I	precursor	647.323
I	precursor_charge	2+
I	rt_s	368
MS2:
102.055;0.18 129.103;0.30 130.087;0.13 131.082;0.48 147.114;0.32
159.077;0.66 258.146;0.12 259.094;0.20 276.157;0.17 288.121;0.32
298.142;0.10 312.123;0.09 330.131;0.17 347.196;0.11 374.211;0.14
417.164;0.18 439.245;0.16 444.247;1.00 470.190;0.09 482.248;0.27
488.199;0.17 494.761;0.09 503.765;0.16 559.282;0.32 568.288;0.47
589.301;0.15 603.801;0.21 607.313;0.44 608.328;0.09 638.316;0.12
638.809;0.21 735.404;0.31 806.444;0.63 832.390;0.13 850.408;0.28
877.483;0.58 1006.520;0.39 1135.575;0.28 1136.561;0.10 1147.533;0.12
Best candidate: SAEEAAKYPAEK, probability 0.99
Mods: none
Molecular formula: C56H88N14O21
Monoisotopic mass: 1292.6248 Da
Explained intensity: 92%
Bond coverage: 11 of 11
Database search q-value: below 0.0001
Species: Acididesulfobacillus acetoxydans
Observed mass: 1292.631 Da
Residues whose order the peaks leave open: none
Peak labels: {"y1": 147.114, "y2": 276.157, "y3": 347.196, "y4": 444.247, "y5": 607.313, "y6": 735.404, "y7": 806.444, "y8": 877.483, "y8^2+": 439.245, "y9": 1006.520, "y9^2+": 503.765, "y10": 1135.575, "y10^2+": 568.288, "y11^2+": 603.801, "b2": 159.077, "b3": 288.121, "b4": 417.164, "b5": 488.199, "b11": 1147.533, "y1-18": 129.103, "y1-17": 130.087, "y2-18": 258.146, "y5-18": 589.301, "y9-18^2+": 494.761, "y10-18^2+": 559.282, "b5-18": 470.190, "b8-18": 832.390, "a2": 131.082, "p-18^2+": 638.316, "p-17^2+": 638.809, "int EE": 259.094, "int PAE": 298.142, "int AEE-18": 312.123, "int AEE": 330.131, "Imm-E": 102.055}

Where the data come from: Sample species: Acididesulfobacillus acetoxydans. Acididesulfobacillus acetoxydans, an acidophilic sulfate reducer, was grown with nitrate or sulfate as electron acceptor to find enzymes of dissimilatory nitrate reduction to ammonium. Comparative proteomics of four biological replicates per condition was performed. Experimental condition: strain: DSM 29876; material: cells; medium: anoxic basal medium with glycerol and yeast extract; time: mid-exponential phase; treatment: nitrate as electron acceptor (20 mM nitrate). The proteins underwent trypsin digestion. The measurements used Orbitrap Exploris 480 as the mass spectrometer and HCD for fragmentation.